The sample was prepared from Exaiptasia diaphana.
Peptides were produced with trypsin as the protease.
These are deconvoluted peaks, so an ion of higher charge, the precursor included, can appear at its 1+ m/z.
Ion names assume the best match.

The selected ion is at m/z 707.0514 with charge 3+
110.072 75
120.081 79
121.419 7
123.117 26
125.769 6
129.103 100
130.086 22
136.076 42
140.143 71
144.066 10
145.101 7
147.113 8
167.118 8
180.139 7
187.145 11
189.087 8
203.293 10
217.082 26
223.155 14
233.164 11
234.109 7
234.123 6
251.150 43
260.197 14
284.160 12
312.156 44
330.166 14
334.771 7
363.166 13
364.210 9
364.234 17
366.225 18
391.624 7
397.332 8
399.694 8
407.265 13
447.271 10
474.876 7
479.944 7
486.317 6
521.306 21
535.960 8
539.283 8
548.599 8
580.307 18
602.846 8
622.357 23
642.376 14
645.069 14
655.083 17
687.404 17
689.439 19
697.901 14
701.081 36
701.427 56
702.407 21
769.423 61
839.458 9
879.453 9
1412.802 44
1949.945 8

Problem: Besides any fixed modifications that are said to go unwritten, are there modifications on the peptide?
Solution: Negative.

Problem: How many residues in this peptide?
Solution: Its length is 18 residues.

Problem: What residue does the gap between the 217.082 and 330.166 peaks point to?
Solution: Gap of 113.084 observed, consistent with residue mass 113.084 for leucine or isoleucine (L/I).

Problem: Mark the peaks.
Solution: 147.113 -> y1 +K, 260.197 -> y2 +L, 407.265 -> y3 +F, 521.306 -> y4 +N, 622.357 -> y5 +T, 769.423 -> y6 +F, 217.082 -> b2 +DT, 330.166 -> b3 +I, 580.307 -> b5 +LH, 879.453 -> b8 +IAD, 129.103 -> y1-H2O, 130.086 -> y1-NH3, 312.156 -> b3-H2O, 189.087 -> a2, 363.166 -> int. FTN, 364.234 -> int. ILH, 110.072 -> immonium H, 120.081 -> immonium F

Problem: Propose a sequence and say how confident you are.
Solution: DTILHIADKETLFTNFLK (confidence 99%)

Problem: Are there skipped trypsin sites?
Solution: Cleavage did not occur after K9; the total is 1.

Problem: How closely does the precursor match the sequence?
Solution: The theoretical m/z is 707.0526, which gives an error of -1.8 ppm.